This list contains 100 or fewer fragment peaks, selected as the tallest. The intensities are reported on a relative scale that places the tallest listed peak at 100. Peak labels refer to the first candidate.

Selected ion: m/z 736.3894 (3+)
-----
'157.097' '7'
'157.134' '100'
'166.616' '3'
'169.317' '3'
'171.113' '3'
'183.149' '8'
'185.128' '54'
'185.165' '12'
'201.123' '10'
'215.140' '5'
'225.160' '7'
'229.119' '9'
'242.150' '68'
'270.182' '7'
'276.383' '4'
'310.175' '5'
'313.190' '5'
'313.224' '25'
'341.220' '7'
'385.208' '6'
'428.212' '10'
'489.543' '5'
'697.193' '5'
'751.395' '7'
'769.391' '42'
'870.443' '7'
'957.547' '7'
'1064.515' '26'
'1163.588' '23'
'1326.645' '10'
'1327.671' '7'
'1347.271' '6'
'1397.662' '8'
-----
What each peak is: 310.18 -> y2 +YK, 769.39 -> y6, 870.44 -> y7 +T, 1064.52 -> y9 +GH, 1163.59 -> y10 +V, 1326.65 -> y11 +Y, 1397.66 -> y12 +A, 185.13 -> b2 +AL, 242.15 -> b3 +G, 341.22 -> b4 +V, 157.13 -> a2, 313.22 -> a4, 157.10 -> GV internal, 171.11 -> LG internal, 201.12 -> LD-CO internal, 229.12 -> LD internal, 270.18 -> LGV internal, 313.19 -> IQA internal, 385.21 -> GVLD internal, 428.21 -> DIQA internal
First choice: ALGVLDIQAYVGHTPFNTYK, probability 99%
Modified residues: none; Mass error: +1.9 ppm; Protein: NAD kinase (nadK, A0AAE7P5G3); Position in protein: 148-167

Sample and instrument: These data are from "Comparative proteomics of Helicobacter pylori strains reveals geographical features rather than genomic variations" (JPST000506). Sample details: organism: Helicobacter pylori. Digest: trypsin.